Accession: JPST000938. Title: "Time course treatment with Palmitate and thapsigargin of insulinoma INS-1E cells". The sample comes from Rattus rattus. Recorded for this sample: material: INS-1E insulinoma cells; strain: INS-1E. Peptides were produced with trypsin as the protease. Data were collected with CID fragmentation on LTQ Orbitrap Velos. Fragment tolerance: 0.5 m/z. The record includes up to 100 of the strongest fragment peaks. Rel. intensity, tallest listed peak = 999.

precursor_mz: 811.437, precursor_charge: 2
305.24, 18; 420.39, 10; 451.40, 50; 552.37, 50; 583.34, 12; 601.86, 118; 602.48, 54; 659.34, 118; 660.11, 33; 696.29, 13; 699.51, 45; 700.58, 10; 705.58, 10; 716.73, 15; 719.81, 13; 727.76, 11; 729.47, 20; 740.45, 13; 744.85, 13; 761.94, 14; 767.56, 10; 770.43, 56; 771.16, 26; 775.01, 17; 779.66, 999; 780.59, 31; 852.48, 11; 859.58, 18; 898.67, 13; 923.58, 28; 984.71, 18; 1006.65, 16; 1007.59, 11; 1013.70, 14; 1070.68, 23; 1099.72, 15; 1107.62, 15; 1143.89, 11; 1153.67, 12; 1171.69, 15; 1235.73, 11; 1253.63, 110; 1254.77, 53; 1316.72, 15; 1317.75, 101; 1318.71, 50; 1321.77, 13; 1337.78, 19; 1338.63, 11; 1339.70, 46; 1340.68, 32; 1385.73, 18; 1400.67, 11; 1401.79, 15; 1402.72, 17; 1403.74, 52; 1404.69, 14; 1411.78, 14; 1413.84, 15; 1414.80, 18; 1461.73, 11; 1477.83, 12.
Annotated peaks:
y1: 451.40
y2: 552.37
y3: 699.51
y4: 770.43
y5++: 601.86
y6: 1317.75
y6++: 659.34
b5: 923.58
b6: 1070.68
y3 isotope: 700.58
y6 isotope: 1318.71
Peptide call: (+42.01)-M(+15.99)DDK(+304.21)AFTK(+304.21)
Match probability: 99%
Modified residues: acetylation on the N-terminus, oxidation on M1, an iTRAQ 8-plex tag on K4 and an iTRAQ 8-plex tag on K8
Formula: C57[13C]14H116N16[15N]2O22S
Calculated monoisotopic mass: 1620.8643 Da
Bond coverage: 6 of 7
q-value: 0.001
Protein: Serine/threonine-protein phosphatase 2A catalytic subunit beta isoform (Ppp2cb, P62716)
Protein positions: 1-8
Order taken from the database: M1-D2